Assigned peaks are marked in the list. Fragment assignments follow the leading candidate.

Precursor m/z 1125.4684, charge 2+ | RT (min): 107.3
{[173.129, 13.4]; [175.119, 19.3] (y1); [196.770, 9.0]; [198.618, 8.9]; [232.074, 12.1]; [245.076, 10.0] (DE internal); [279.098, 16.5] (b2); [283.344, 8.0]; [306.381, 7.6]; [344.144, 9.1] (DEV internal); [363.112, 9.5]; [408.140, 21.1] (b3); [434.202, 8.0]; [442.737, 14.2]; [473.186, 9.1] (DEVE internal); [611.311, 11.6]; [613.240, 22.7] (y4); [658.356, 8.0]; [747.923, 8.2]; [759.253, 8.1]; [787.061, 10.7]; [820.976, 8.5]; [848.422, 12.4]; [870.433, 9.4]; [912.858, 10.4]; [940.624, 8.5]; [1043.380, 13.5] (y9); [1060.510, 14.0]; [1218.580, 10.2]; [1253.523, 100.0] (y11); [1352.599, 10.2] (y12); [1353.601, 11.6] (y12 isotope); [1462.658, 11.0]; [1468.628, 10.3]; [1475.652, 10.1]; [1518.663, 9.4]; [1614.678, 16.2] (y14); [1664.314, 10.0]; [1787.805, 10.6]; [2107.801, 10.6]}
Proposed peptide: YDEVEFDVPIGSNGDC[Carbamidomethyl]YDR 90%
Modifications: carbamidomethylation on C16
Formula: C96H136N24O37S
Calculated mass: 2248.9219 Da
Precursor mass error: +0.2 ppm
Intensity explained: 48%
Cleavages seen: 8 of 18
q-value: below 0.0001
Taxon: Dicentrarchus labrax
Neutral mass: 2248.922 Da
Order not fixed by the main ion series: Y1-D2, V4-E5, F6-D7, P9-I10, G11-D15, C16-D18

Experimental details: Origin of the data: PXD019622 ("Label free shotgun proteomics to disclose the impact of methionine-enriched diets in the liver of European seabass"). Sample: Dicentrarchus labrax. Sample details: material: liver; time: 85 days of feeding. Enzyme: trypsin. Source instrument: Q Exactive.